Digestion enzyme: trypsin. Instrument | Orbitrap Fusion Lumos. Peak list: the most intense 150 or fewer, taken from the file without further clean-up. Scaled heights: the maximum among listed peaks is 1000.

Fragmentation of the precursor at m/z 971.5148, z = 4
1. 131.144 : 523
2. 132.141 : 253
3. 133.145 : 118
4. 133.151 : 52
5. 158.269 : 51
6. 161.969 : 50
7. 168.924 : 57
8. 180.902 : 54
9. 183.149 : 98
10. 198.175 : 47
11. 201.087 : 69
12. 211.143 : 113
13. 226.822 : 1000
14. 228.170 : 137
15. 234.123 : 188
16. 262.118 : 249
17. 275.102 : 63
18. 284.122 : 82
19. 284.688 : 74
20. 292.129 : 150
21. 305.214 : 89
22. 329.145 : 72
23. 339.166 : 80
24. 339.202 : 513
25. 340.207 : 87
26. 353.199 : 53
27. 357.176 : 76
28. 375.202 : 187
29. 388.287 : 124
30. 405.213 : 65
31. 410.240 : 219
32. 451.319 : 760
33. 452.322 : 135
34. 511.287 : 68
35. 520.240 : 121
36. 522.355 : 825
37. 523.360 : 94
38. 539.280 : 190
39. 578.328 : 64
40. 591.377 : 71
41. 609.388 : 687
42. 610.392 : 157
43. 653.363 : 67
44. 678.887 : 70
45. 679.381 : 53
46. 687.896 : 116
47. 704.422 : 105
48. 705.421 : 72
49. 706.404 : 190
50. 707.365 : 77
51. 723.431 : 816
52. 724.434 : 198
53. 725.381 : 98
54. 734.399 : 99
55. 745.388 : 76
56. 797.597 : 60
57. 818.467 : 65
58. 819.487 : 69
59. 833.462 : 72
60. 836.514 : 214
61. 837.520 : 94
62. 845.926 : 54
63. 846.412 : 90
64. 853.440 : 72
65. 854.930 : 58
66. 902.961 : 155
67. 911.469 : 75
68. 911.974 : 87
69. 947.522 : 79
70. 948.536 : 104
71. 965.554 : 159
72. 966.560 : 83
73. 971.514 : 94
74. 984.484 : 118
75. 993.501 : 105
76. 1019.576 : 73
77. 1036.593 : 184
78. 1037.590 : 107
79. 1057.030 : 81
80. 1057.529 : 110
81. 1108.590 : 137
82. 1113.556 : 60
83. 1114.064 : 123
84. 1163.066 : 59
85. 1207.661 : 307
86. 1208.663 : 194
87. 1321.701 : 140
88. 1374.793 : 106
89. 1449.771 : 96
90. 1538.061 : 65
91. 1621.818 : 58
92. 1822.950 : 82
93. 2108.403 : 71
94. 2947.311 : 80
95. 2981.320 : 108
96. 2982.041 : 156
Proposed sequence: NFIEGDK[+304.2071]VNQGDSLYQIDPAPLQAELNSAK[+304.2071] (prob. 99%)
Modifications: a TMTpro tag on K7 and a TMTpro tag on K30 | Molecular formula: C159[13C]14H274N40[15N]4O56 | Theoretical neutral mass: 3882.0296 Da | Share of listed intensity explained: 78% | Cleavages seen: 19 of 29 | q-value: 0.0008 | Residues the ladder does not order: N1-F2, E4-K7, G11-D12, Y15-Q16, D18-A20, P21-Q23
Assigned peaks:
y1 451.319
y2 522.355
y3 609.388
y4 723.431
y5 836.514
y6 965.554
y7 1036.593
y10 1374.793
y10²⁺ 687.896
b2 262.118
b3 375.202
b7 1108.590
b8 1207.661
b9 1321.701
b10 1449.771
b10²⁺ 725.381
b12 1621.818
b13²⁺ 854.930
b14²⁺ 911.469
b16²⁺ 1057.030
b17²⁺ 1113.556
y3-H2O 591.377
y4-H2O 705.421
y4-NH3 706.404
y5-NH3 819.487
y6-NH3 948.536
y7-NH3 1019.576
y10-H2O²⁺ 678.887
b11-NH3²⁺ 745.388
b13-H2O²⁺ 845.926
b13-NH3²⁺ 846.412
b14-NH3²⁺ 902.961
b15-NH3²⁺ 984.484
a2 234.123
parent⁴⁺ 971.514
internal-PL-CO 183.149
internal-AE 201.087
internal-PL 211.143
internal-DPA 284.122
internal-YQ 292.129
internal-QAE 329.145
internal-PLQ 339.202
internal-QID 357.176
internal-LYQ 405.213
internal-APLQ 410.240
internal-YQID 520.240
internal-PLQAE 539.280
internal-PAPLQA 578.328
internal-GDK[+304.2071]V 704.422
internal-EGDK[+304.2071] 734.399
whole tag 305.214
tag reporter 131.144
tag reporter 132.141
tag reporter 133.145
tag reporter 133.151
internal-PLQ 13C 340.207
y1 13C 452.322
y2 13C 523.360
y3 13C 610.392
y4 13C 724.434
y5 13C 837.520
b14²⁺ 13C 911.974
y6 13C 966.560
y7 13C 1037.590
b16²⁺ 13C 1057.529
b17²⁺ 13C 1114.064
b8 13C 1208.663